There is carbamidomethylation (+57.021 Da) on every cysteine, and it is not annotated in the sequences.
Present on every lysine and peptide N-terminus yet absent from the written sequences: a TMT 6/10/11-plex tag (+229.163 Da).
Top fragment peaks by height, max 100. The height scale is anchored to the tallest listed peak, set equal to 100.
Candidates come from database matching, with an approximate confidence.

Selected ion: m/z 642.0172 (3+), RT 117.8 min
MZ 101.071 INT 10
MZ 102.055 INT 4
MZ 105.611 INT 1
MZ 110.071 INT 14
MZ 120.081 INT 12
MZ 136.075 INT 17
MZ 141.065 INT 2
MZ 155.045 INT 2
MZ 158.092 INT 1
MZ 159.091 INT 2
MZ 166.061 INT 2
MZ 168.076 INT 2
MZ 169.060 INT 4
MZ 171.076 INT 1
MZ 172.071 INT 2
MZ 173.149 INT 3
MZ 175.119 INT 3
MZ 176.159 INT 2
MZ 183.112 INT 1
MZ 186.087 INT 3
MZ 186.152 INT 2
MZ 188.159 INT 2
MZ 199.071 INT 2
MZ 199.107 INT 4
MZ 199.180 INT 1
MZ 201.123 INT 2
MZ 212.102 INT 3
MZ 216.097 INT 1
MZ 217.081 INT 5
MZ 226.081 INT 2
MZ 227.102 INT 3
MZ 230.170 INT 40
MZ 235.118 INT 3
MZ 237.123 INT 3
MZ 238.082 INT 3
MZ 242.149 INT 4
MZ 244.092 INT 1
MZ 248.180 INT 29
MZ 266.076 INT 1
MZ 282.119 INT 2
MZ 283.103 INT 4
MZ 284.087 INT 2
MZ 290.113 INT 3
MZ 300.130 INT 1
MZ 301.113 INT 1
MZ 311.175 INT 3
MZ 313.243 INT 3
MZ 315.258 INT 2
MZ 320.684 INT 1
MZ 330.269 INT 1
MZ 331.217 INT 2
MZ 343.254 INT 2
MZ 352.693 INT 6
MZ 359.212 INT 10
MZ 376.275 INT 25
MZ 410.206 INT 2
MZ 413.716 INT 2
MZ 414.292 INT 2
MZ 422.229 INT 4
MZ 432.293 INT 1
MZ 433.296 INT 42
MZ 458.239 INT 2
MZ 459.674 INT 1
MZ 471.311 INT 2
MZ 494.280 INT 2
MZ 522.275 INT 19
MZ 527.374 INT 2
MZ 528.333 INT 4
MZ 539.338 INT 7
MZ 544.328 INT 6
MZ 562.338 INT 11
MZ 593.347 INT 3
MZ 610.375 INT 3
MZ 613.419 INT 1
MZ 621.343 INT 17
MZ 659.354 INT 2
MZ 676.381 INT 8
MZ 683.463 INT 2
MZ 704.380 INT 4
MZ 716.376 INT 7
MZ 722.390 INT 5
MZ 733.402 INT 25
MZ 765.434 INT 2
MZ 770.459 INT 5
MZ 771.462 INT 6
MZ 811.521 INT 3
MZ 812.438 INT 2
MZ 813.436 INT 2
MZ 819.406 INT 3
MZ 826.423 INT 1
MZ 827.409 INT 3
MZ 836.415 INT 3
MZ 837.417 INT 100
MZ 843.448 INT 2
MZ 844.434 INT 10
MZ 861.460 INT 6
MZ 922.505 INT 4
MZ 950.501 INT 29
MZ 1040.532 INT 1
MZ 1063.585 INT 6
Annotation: y1 (376.28), y2 (433.30), y3 (562.34), y4 (676.38), y5 (733.40), y6 (861.46), b1 (359.21), b2 (522.28), b3 (621.34), b4 (722.39), b5 (837.42), b6 (950.50), b7 (1063.59), y3-18 (544.33), y4-17 (659.35), y5-17 (716.38), y6-18 (843.45), y6-17 (844.43), y6-18^2 (422.23), b4-18 (704.38), b5-18 (819.41), a1 (331.22), a2 (494.28), a3 (593.35), a6 (922.51), int(QG-28) (158.09), int(GN) (172.07), int(VT-18) (183.11), int(QG) (186.09), int(TD-18) (199.07), int(VT) (201.12), int(NE-28) (216.10), int(TD) (217.08), int(NE-18) (226.08), int(LQ) (242.15), int(NE) (244.09), int(GNE-18) (283.10), int(QGN) (300.13), int(GNE) (301.11), imm. Q (101.07), imm. E (102.06), imm. Y (136.08), intact tag (230.17)
Possible identities:
- EYVTDLLQGNEGK | 99%
Modifications: only the fixed ones; Chemical formula: C79[13C]8H140N18[15N]2O28; Theoretical neutral mass: 1923.0355 Da; Precursor mass error: -3.0 ppm; Intensity explained: 71%; Bonds covered: 12 of 12; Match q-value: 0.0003; Protein match: Activating signal cointegrator 1 (Trip4, Q9QXN3); Residues: 47-59; Measured neutral mass: 1923.030 Da; Residues whose order the peaks leave open: none

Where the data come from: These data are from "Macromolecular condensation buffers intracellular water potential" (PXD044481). Sample species: Mus musculus. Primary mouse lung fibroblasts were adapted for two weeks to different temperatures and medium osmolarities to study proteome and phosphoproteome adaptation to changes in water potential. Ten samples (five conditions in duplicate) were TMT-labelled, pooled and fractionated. Experimental condition: material: primary lung fibroblasts; tmt channels: control, hypoosmotic, hyperosmotic, low temperature, high temperature (duplicates) mixed in one run. The protease used was trypsin. Data were collected with HCD fragmentation on Q Exactive.